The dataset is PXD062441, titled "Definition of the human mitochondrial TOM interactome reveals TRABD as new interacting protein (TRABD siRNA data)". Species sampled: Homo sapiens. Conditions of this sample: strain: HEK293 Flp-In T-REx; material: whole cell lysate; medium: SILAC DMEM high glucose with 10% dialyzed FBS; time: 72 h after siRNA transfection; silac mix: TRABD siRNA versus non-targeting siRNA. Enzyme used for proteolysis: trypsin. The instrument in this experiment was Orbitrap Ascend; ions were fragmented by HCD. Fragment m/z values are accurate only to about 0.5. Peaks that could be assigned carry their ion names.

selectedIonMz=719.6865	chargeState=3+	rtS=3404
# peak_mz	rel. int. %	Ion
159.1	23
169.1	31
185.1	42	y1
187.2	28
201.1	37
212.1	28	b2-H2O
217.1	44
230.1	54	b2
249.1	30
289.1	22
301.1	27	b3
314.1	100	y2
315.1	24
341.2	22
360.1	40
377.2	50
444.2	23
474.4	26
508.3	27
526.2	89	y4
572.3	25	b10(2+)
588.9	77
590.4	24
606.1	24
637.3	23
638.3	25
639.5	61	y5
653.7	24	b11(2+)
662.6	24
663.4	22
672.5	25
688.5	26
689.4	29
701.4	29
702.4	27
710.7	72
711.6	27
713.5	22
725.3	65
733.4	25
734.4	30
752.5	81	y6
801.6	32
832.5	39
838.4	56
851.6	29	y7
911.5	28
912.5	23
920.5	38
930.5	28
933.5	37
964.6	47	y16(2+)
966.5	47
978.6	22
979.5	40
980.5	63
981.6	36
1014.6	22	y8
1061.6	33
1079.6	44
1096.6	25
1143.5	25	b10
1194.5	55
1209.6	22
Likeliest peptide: TQAVFNHTEDYVLLPDER[+10.0083] (99%)
Modifications: a heavy SILAC label on R18
Chemical formula: C89[13C]6H143N21[15N]4O32
Precursor error: -1.7 ppm
Source protein: Cleavage stimulation factor subunit 1 (CSTF1, Q05048)
Protein positions: 357-374
Residues the ladder does not order: T1-Q2, V4-D10, P15-D16